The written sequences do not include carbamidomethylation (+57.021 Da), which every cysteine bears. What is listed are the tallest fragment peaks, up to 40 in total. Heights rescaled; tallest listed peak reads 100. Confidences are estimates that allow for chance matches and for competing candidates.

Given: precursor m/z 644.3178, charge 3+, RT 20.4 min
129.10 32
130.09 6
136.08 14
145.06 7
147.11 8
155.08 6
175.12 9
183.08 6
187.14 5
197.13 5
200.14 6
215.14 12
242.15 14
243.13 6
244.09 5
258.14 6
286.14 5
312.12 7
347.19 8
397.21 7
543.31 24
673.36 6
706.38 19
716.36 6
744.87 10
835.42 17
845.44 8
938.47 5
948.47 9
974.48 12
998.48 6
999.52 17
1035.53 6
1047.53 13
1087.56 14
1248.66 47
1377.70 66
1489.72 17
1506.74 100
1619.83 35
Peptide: (-17.03)-QAELEEGRPQHQEQLR (very strong)
PTMs: cyclisation to pyroglutamate on the N-terminus; Molecular formula: C80H127N27O29; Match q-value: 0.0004; Protein: Golgi integral membrane protein 4 (GOLIM4, O00461); Residues: 463-478; Taxon: Homo sapiens; Observed mass: 1929.932 Da
Ion assignments: a(2) 155.08; y(1) 175.12; b(2) 183.08; int. EL-CO 215.14; int. QL 242.15; int. EL 243.13; b(3) 312.12; y(5) 673.36; y(12)-H2O^2 744.87; y(7) 938.47; y(8) 1035.53; y(10) 1248.66; y(11) 1377.70; y(12)-NH3 1489.72; y(12) 1506.74; y(13) 1619.83
Likely also present: GSGSYEYPVAEK (2+, m/z 643.80): b(2) 145.06; y(1) 147.11; y(3) 347.19; y(5) 543.31; y(6) 706.38; y(7) 835.42; y(8) 998.48

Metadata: The sample under study is from Homo sapiens. Sample details: material: laser-microdissected glomeruli (FFPE kidney biopsy). The proteins had been digested by trypsin.